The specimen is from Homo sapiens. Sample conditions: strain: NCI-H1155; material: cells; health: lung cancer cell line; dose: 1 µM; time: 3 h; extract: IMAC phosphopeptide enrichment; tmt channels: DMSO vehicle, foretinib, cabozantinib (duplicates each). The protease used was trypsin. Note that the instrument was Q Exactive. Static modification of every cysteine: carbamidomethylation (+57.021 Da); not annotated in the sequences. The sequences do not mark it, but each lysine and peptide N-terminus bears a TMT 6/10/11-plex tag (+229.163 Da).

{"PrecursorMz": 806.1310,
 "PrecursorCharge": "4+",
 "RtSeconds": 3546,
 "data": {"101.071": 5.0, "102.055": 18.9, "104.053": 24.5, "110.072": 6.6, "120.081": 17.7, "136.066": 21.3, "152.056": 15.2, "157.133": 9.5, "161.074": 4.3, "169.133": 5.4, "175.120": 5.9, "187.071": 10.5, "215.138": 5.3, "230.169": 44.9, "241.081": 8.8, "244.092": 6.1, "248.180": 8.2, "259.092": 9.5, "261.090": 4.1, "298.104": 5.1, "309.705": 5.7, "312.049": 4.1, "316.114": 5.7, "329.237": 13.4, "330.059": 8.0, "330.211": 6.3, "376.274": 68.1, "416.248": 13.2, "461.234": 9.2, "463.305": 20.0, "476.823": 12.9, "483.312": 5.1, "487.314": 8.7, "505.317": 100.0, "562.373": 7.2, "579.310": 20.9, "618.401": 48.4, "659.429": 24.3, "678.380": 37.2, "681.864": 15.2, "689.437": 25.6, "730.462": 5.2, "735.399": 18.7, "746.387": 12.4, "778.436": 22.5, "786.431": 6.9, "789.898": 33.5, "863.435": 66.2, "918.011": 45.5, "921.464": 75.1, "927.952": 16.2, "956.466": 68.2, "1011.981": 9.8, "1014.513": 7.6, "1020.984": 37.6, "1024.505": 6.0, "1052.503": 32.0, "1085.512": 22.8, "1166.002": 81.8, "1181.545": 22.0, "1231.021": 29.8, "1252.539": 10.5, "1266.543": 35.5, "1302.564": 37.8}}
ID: WYVGEGMEEGEFSEAREDMAALEK
Confidence: secure, 99%
Formula: C135[13C]8H215N31[15N]2O47S2; Precursor mass error: -4.6 ppm; Bonds covered: 18 of 23; Observed mass: 3220.495 Da; Specificity: one end was not made by the enzyme
Peak annotations: 102.055 = Imm-E | 104.053 = Imm-M | 120.081 = Imm-F | 187.071 = internal-GE | 230.169 = tag ion | 241.081 = internal-EE-H2O | 244.092 = internal-GEG | 259.092 = internal-EE | 261.090 = internal-ME | 298.104 = internal-EEG-H2O | 309.705 = y3++ | 316.114 = internal-EEG | 376.274 = y1 | 416.248 = b1 | 505.317 = y2 | 579.310 = b2 | 618.401 = y3 | 678.380 = b3 | 681.864 = y10++ | 689.437 = y4 | 735.399 = b4 | 746.387 = y11++ | 789.898 = y12++ | 863.435 = y13++ | 921.464 = b6 | 927.952 = y14++ | 956.466 = y15++ | 1011.981 = y16-H2O++ | 1020.984 = y16++ | 1024.505 = a7 | 1052.503 = b7 | 1085.512 = y17++ | 1166.002 = b18++ | 1181.545 = b8 | 1302.564 = b21++